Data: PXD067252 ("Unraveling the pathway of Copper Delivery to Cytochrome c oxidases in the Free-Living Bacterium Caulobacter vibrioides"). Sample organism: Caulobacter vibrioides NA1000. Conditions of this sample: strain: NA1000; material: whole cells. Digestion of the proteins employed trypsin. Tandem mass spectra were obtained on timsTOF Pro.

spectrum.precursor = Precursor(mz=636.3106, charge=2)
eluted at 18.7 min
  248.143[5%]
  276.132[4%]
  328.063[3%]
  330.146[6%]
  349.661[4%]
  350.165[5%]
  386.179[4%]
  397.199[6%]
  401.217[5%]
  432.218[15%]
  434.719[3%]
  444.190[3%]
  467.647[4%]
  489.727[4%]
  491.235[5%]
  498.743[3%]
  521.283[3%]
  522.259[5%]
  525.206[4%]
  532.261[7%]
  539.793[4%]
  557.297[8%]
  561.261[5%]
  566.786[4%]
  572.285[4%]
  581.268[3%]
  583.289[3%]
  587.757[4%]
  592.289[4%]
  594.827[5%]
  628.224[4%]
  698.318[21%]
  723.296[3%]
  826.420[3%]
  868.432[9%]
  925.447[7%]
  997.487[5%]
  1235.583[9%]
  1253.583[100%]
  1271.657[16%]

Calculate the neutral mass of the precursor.
The value is 1270.607 Da, the product of (m/z − 1.00728) and 2.

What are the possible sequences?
{"QFAGGIHEAGER": "firm, 99%"}

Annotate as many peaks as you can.
432.218 is y4; 561.261 is y5; 698.318 is y6; 349.661 is y6²⁺; 868.432 is y8; 434.719 is y8²⁺; 925.447 is y9; 498.743 is y10²⁺; 572.285 is y11²⁺; 276.132 is b2; 397.199 is y7-H2O²⁺; 330.146 is b3-NH3; 386.179 is b4-H2O; 444.190 is b5-NH3; 248.143 is a2

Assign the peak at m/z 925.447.
Identity of m/z 925.447: y9 - the last 9 residues (GGIHEAGER), charge 1+.